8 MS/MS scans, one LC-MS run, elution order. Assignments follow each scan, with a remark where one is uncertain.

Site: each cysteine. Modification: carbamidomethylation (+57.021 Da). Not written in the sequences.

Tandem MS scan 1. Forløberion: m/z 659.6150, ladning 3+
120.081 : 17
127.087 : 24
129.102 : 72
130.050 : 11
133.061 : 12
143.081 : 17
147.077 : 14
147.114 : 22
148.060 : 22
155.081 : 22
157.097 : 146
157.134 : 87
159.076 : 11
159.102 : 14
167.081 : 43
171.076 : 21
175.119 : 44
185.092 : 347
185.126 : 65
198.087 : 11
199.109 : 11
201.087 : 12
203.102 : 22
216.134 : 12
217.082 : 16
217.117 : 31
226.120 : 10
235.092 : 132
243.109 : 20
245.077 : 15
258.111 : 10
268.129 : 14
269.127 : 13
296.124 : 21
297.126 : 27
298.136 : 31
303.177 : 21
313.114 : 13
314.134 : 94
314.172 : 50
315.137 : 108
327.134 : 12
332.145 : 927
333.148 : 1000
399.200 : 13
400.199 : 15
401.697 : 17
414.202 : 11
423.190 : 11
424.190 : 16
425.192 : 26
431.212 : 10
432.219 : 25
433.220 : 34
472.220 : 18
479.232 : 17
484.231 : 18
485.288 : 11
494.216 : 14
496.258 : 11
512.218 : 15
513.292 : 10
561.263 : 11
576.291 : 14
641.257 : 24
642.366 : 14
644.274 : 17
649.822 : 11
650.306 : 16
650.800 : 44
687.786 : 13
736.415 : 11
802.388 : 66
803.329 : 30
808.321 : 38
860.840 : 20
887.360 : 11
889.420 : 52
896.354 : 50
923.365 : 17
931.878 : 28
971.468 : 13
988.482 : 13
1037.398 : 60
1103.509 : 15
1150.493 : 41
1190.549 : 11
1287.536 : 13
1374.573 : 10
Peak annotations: y1 = 175.12, y2 = 303.18, y3 = 432.22, y4 = 561.26, y6 = 808.32, y7 = 923.37, y8 = 1037.40, y9 = 1150.49, y10 = 1287.54, y10^2 = 644.27, y11 = 1374.57, y11^2 = 687.79, y13^2 = 803.33, y14^2 = 860.84, y15^2 = 896.35, y16^2 = 931.88, b2 = 185.13, y3-18 = 414.20, y15-18^2 = 887.36, a2 = 157.13
Leading candidate: LAADCASHINDSCEEQR with an M+1 precursor
ID confidence: high, 90%
Other candidates: none
Matched intensity: 13%; Cleavages seen: 14 of 16

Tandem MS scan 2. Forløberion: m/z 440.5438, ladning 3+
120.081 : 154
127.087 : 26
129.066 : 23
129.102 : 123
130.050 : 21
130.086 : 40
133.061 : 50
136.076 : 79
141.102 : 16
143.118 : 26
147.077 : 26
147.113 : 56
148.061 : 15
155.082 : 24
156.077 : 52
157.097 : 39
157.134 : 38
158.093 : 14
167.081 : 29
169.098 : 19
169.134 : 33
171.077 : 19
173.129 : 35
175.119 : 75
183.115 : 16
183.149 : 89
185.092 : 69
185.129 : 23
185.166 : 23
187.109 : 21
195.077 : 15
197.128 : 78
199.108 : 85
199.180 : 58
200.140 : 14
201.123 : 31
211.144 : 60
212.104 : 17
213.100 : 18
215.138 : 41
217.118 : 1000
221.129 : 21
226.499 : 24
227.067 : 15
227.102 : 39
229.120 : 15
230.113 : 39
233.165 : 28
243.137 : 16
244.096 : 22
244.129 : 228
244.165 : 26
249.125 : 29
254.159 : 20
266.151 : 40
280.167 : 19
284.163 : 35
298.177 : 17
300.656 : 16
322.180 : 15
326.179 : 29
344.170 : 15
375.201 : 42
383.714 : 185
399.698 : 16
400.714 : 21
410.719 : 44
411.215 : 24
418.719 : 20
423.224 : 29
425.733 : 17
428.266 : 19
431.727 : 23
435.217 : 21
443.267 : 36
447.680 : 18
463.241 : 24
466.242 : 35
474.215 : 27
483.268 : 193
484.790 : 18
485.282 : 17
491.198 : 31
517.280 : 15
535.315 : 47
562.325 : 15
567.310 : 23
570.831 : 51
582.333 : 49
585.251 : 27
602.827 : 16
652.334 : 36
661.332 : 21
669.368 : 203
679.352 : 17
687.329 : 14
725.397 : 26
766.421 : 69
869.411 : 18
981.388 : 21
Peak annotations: y1 = 156.08, y2 = 213.10, y3 = 326.18, y4 = 463.24, y5^2 = 300.66, y6 = 687.33, y6^2 = 344.17, y7^2 = 400.71, b2 = 244.10, b2-17 = 227.07, imm. F = 120.08
Leading candidate: DQEFLSHHLGH
ID confidence: high, 90%
Other candidates: none
Matched intensity: 8%; Cleavages seen: 8 of 10

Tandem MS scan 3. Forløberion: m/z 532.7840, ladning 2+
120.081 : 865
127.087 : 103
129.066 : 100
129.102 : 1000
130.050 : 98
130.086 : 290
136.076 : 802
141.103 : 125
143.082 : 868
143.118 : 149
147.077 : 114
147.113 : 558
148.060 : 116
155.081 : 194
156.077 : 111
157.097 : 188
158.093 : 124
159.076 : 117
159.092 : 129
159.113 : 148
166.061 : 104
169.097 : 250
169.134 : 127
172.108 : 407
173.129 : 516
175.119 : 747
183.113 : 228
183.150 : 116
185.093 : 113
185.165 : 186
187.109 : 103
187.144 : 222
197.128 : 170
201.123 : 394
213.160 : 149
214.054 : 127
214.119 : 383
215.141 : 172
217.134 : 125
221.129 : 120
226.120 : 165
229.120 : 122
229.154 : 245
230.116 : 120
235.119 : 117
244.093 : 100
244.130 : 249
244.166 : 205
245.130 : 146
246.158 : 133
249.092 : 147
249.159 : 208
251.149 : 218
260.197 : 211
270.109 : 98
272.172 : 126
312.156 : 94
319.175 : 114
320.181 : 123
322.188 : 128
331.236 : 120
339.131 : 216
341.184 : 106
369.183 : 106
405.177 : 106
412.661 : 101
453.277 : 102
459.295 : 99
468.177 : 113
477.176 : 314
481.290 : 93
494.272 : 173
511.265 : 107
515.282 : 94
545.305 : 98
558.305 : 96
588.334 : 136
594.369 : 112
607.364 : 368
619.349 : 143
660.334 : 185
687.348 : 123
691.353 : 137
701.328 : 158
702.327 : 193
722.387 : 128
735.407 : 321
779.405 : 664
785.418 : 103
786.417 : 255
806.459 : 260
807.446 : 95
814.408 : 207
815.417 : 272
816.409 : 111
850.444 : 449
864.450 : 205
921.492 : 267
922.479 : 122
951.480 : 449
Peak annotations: y1 = 175.12, y2 = 246.16, y4 = 494.27, y5 = 607.36, y6 = 722.39, y7 = 779.41, y8 = 850.44, y9 = 921.49, b2 = 143.08, b3 = 214.12, y1-17 = 158.09, internal AGD = 244.09, imm. F = 120.08
Leading candidate: AAAAGDLFTAR with an M+1 precursor
ID confidence: very high, 99%
Other candidates: none
Matched intensity: 24%; Cleavages seen: 8 of 10

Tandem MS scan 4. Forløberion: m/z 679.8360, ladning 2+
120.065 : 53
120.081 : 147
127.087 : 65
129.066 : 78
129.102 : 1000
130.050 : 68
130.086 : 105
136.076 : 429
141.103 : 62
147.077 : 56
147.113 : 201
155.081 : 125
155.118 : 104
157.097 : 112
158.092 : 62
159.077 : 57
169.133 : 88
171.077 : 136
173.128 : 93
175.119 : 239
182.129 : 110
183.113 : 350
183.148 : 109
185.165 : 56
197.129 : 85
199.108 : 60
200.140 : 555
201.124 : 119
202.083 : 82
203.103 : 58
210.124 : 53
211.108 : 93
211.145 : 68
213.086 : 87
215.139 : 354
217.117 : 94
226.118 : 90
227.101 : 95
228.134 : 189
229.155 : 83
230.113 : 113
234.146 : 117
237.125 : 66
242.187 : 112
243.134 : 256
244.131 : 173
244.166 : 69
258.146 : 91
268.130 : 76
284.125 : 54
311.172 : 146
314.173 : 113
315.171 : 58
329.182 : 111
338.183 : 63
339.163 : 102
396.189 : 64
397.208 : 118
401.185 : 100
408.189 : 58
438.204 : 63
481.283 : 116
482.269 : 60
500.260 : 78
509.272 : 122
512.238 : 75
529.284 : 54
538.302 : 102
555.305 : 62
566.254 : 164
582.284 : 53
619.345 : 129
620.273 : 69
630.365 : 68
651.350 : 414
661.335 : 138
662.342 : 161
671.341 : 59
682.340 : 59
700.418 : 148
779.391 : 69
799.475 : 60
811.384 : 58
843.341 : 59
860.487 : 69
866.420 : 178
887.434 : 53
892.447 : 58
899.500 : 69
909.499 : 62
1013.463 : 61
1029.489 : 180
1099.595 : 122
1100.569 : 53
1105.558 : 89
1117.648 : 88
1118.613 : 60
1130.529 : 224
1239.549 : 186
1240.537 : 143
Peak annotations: y1 = 175.12, y6 = 779.39, y7 = 866.42, y8 = 1029.49, y9 = 1130.53, b2 = 228.13, b3 = 329.18, y1-17 = 158.09, b2-18 = 210.12, b2-17 = 211.11, b3-18 = 311.17, a2 = 200.14, imm. Y = 136.08
Leading candidate: NLTYSCPIYAR with an M+1 precursor
ID confidence: very high, 99%
Other candidates: none
Matched intensity: 21%; Cleavages seen: 5 of 10

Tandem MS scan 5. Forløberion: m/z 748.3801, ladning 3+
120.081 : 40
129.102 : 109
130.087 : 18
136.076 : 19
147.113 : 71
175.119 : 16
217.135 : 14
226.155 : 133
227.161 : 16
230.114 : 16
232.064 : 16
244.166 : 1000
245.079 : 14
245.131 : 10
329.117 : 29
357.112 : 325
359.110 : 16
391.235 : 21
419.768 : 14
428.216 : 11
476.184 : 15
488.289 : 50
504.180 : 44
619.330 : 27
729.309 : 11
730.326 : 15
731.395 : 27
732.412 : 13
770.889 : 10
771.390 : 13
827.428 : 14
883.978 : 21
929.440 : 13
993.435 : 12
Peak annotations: y1 = 175.12, y7^2 = 419.77, y13^2 = 770.89, y14^2 = 827.43, y15^2 = 883.98, b2 = 245.08, y13^2+i = 771.39
Leading candidate: EDMVILTDDQQDPVLRPTR with an M+2 precursor
ID confidence: high, 90%
Other candidates: none
Matched intensity: 5%; Cleavages seen: 6 of 18

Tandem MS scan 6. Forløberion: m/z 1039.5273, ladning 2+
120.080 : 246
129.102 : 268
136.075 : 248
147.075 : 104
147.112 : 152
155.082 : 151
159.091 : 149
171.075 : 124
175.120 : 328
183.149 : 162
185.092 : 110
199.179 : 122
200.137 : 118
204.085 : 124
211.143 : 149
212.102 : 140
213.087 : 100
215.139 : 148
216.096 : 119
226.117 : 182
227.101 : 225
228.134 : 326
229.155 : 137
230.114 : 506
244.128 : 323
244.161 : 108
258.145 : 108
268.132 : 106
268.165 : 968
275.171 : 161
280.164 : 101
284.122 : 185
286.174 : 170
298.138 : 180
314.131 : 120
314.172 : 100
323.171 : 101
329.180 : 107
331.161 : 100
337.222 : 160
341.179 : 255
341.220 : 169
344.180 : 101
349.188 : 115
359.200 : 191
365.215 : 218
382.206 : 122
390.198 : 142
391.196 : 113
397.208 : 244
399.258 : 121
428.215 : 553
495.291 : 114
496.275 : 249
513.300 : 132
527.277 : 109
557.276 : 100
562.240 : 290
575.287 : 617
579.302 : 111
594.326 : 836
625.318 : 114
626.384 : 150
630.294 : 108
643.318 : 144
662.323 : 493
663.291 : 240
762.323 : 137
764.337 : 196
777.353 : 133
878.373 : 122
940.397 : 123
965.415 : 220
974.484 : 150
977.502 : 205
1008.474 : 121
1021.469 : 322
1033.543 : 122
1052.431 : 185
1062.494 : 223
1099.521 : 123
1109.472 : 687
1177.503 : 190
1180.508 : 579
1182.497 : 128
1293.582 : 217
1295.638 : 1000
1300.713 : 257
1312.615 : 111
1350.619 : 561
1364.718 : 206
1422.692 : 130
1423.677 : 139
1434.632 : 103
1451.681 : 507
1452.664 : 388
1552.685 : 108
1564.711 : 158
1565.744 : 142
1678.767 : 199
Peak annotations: y1 = 147.11, y2 = 275.17, y3 = 390.20, y5 = 562.24, y6 = 663.29, y7 = 764.34, y8 = 878.37, y9 = 965.42, y10 = 1052.43, y11 = 1109.47, y12 = 1180.51, y13 = 1293.58, y14 = 1350.62, y15 = 1451.68, y16 = 1564.71, y17 = 1678.77, b3 = 286.17, b4 = 399.26, b5 = 513.30, b6 = 626.38, y1-18 = 129.10, y2-17 = 258.15, y15-17 = 1434.63, b2-18 = 155.08, b3-18 = 268.17, b5-18 = 495.29, b5-17 = 496.28, internal AGS = 216.10, internal NLT = 329.18
Leading candidate: ATLINLTGLAGSSNTTGDDQK with an M+1 precursor
ID confidence: very high, 99%
Other candidates: none
Matched intensity: 34%; Cleavages seen: 17 of 20

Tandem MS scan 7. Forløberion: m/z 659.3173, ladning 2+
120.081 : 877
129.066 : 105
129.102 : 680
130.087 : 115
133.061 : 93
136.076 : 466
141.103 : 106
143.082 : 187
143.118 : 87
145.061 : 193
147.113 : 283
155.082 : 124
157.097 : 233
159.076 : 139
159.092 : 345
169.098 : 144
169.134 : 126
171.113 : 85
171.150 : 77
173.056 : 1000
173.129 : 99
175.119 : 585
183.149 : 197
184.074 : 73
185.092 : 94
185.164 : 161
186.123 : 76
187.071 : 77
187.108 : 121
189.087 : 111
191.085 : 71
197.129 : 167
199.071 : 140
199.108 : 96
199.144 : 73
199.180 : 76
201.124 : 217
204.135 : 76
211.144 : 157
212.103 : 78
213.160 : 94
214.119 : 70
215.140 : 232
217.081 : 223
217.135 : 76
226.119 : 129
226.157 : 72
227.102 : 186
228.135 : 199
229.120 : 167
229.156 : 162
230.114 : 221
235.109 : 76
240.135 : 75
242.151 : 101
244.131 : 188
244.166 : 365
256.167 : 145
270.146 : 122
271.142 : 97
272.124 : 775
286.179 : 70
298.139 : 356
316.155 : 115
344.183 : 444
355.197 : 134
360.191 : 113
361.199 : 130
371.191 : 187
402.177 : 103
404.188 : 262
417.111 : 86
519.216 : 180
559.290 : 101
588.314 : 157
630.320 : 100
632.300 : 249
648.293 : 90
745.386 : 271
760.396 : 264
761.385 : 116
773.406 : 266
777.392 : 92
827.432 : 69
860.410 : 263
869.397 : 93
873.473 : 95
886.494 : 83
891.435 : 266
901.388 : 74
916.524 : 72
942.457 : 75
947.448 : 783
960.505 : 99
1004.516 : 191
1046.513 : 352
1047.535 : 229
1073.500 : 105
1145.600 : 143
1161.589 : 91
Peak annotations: y1 = 175.12, y3 = 404.19, y4 = 519.22, y5 = 632.30, y6 = 745.39, y7 = 860.41, y8 = 947.45, y9 = 1046.51, b1 = 173.06, b2 = 272.12, b3 = 371.19, a1 = 145.06, a2 = 244.13
Leading candidate: (carb)-EVVSDLIDNDR
ID confidence: high, 90%
Other candidates: none
Matched intensity: 28%; Cleavages seen: 9 of 10

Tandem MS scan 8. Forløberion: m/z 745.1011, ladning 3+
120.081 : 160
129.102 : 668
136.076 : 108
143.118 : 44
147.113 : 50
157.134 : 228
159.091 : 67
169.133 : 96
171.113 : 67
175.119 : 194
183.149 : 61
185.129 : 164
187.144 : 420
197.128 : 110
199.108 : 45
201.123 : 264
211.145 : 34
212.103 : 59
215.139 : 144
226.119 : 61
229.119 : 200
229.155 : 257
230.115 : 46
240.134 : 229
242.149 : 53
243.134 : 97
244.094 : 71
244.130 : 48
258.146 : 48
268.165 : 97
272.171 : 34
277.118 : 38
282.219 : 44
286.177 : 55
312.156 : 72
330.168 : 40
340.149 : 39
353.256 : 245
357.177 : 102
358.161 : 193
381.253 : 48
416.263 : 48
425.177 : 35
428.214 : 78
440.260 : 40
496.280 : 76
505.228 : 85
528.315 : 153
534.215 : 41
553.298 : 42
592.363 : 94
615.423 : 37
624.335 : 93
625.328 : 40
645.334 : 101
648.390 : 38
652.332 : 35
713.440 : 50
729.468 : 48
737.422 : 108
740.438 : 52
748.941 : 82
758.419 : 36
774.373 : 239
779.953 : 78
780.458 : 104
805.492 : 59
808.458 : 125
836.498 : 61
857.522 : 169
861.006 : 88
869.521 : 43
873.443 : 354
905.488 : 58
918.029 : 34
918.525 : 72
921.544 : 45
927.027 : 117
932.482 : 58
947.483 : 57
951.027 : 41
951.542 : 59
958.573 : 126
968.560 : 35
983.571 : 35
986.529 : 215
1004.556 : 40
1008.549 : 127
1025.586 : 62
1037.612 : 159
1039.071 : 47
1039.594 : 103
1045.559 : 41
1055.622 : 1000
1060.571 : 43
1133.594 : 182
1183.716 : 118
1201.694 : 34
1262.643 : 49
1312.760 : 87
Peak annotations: y1 = 175.12, y5 = 615.42, y6 = 729.47, y8 = 857.52, y9 = 958.57, y10 = 1055.62, y10^2 = 528.32, y11 = 1183.72, y11^2 = 592.36, y12 = 1312.76, y14^2 = 748.94, y15^2 = 805.49, y16^2 = 869.52, y17^2 = 927.03, y18^2 = 983.57, b2 = 185.13, b3 = 268.17, b4 = 381.25, b5 = 496.28, b6 = 624.34, b7 = 737.42, b8 = 808.46, b9 = 921.54, y10-18 = 1037.61, y14-17^2 = 740.44, y16-17^2 = 861.01, y17-18^2 = 918.03, y17-17^2 = 918.53, a2 = 157.13, a4 = 353.26, a8 = 780.46, internal TGA-18 = 212.10, internal TGA = 230.12, internal T(-h2o)LD = 312.16, internal LDQ = 357.18, internal DQLA = 428.21
Leading candidate: ALT(-h2o)LDQLALEKPTGANTLLLR
ID confidence: moderate, 65%
Other candidates: ALTLD(-h2o)QLALEKPTGANTLLLR - very low, 20%; other - very low, 15%
The site of the modification is ambiguous.

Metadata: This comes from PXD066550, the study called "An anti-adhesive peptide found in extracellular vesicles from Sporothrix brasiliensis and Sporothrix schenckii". Sampled organism(s): Sporothrix sp. Extracellular vesicles were isolated from two sporotrichosis agents, Sporothrix brasiliensis and Sporothrix schenckii, grown on solid medium, and their protein cargo was characterised by label-free proteomics to find shared and species-specific components. Three biological replicates per species were run, mostly in technical duplicate. Proteolysis was carried out with trypsin. Fragmentation: HCD; instrument: Orbitrap Exploris 480.